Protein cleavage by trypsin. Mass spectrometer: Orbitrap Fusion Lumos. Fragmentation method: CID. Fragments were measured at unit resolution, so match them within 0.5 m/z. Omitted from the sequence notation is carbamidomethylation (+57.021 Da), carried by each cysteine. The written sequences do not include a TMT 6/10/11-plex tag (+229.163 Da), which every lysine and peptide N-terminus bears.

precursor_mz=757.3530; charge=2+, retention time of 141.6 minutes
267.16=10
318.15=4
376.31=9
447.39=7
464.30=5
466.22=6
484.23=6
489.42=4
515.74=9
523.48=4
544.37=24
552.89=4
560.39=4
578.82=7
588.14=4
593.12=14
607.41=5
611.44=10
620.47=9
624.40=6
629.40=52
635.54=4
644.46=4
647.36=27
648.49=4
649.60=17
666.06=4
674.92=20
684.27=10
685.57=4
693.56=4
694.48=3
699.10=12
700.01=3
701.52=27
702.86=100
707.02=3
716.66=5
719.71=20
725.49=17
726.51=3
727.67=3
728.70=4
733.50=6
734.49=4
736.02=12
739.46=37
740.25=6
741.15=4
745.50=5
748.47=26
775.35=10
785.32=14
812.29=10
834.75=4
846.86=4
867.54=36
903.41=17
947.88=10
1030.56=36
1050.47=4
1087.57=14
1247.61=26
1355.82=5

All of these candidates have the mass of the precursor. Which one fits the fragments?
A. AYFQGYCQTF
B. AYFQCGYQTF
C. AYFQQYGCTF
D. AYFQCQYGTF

Selected: C, AYFQQYGCTF.

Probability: 0.99
Peak assignments:
267.16: y2
484.23: y4
647.36: y5
775.35: y6
903.41: y7
1050.47: y8
464.30: b2
611.44: b3
739.46: b4
867.54: b5
1030.56: b6
1087.57: b7
1247.61: b8
466.22: y4-18
748.47: parent-18(2+)
648.49: y5+i